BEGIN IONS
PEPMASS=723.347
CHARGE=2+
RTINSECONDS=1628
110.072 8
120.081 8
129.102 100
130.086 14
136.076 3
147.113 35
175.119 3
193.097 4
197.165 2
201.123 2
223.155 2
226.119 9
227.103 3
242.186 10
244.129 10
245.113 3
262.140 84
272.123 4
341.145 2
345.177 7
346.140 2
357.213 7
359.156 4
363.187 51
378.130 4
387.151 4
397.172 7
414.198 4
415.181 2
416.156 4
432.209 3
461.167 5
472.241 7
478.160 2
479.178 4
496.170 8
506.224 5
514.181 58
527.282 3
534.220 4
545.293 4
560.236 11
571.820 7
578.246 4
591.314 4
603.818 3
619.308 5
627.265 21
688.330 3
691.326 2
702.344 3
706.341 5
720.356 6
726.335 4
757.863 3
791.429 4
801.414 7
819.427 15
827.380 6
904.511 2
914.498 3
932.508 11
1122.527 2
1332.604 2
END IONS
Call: IKDDFTVIC(+47.98)TDK
Chance of being right: 90%
Modified residues: trioxidation on C9; Matched intensity: 81%; Backbone bonds with an ion: 11 of 11; From protein: Beta-lactamase domain protein (Cthe_1485, A3DFI5); Protein positions: 106-117; Taxon: Acetivibrio thermocellus
Assigned peaks:
120.081 F immonium
129.102 y1-H2O
130.086 y1-NH3
147.113 y1
201.123 int(TV)
242.186 b2
244.129 y2-H2O
245.113 y2-NH3
262.140 y2
345.177 y3-H2O
357.213 b3
359.156 int(KDD)
363.187 y3
378.130 int(DDF)
414.198 y7++
472.241 b4
479.178 int(DDFT)
496.170 y4-H2O
506.224 int(KDDF)
514.181 y4
591.314 a5
619.308 b5
627.265 y5
702.344 b6-H2O
720.356 b6
726.335 y6
791.429 a7
801.414 b7-H2O
819.427 b7
827.380 y7
904.511 a8
914.498 b8-H2O
932.508 b8
1332.604 y11

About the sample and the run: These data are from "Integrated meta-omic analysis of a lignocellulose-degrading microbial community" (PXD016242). The sample: organism: SEM1b microbial consortium (Ruminiclostridium thermocellum, Coprothermobacter proteolyticus, Methanothermobacter thermautotrophicus and others); material: cells from culture; medium: spruce cellulose medium; time: 38 h. The digesting enzyme was trypsin. Recorded with HCD fragmentation (instrument: Q Exactive).